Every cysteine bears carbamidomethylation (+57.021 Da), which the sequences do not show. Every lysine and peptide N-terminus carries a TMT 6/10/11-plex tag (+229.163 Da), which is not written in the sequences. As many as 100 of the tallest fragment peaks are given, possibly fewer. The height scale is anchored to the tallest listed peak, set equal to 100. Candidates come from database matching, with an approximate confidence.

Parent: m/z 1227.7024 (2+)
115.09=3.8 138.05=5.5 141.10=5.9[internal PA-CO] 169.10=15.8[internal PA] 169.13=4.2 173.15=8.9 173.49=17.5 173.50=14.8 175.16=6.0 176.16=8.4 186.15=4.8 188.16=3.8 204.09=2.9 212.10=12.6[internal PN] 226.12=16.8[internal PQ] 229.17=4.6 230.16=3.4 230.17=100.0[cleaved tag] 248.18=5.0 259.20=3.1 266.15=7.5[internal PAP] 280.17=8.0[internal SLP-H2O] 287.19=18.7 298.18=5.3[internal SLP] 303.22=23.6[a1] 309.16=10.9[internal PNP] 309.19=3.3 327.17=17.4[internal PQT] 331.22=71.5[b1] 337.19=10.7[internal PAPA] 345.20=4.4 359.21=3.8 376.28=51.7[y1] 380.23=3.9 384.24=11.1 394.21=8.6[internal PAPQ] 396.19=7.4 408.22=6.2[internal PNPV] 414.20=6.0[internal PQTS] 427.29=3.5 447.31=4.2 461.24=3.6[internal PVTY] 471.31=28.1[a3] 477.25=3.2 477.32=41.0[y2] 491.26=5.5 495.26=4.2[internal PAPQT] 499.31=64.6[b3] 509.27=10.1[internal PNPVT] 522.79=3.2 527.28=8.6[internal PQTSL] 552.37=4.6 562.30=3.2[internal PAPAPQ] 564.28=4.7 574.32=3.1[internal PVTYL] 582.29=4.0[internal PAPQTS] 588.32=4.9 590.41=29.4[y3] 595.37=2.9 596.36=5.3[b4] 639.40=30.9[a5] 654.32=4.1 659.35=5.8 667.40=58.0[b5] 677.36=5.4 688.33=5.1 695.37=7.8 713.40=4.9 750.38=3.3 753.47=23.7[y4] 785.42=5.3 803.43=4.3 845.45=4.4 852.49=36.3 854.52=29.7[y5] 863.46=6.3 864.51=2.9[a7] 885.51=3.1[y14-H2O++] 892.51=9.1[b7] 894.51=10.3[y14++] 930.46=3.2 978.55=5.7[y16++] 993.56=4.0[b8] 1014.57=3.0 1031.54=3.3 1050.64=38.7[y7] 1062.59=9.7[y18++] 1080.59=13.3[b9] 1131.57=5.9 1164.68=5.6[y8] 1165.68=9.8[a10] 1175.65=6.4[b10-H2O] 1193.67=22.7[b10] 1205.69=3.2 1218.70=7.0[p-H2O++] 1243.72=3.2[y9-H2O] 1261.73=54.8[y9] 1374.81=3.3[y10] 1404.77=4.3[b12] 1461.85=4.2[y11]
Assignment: TPAPAPQTSLPNPVTYLTK
Confidence: 99%
Other candidates: none found
Modified residues: only the fixed ones
Formula: C107[13C]8H186N24[15N]2O32
Error: -1.3 ppm
Order not shown by the fragments: P2-A3, P6-Q7, P13-V14

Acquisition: Biological source: Sus scrofa domesticus. The study asks how low cumulative doses of doxorubicin affect the myocardium of pigs with pre-existing left ventricular pressure overload from aortic banding. Sixteen pigs were split into control, doxorubicin, banding and banding plus doxorubicin groups, and the heart tissue was analysed by TMT10plex quantitative proteomics, with groups mixed within each multiplex run. Sample details: strain: Large White; material: myocardial tissue. The protein sample was treated with trypsin for digestion. MS instrument: Orbitrap Fusion | fragmentation: HCD.